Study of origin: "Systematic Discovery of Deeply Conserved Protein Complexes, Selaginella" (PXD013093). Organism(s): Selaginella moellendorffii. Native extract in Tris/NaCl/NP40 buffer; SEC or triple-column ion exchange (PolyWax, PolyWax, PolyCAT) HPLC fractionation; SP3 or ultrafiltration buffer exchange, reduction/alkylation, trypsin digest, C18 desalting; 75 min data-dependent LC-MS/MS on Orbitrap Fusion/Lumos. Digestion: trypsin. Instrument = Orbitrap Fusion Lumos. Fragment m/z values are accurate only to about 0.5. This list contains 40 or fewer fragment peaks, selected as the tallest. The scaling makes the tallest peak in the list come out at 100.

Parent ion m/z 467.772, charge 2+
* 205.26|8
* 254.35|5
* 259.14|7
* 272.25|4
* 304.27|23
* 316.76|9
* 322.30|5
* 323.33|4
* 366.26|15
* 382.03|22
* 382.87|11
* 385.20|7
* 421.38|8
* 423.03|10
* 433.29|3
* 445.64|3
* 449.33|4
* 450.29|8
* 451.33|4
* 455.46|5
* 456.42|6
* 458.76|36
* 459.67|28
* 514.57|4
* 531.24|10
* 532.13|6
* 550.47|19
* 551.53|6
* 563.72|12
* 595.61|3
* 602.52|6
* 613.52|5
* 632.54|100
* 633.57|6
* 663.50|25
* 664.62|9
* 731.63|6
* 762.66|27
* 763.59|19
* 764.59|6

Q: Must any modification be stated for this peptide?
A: No modifications to list.

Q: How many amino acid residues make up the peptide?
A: Its length is 8 residues.

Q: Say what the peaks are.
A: 322.30: y2 +FR, 421.38: y3 +V, 550.47: y4 +E, 663.50: y5 +L, 762.66: y6 +V, 382.03: y6++, 272.25: b3 +ATV, 385.20: b4 +L, 514.57: b5 +E, 613.52: b6 +V, 304.27: y2-H2O, 254.35: b3-H2O, 458.76: prec-H2O++, 551.53: y4 M+1, 664.62: y5 M+1

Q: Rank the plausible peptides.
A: ATVLEVFR
Match confidence: 0.99

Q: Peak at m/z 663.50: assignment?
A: Identity of m/z 663.50: y5 - the last 5 residues (LEVFR), charge 1+.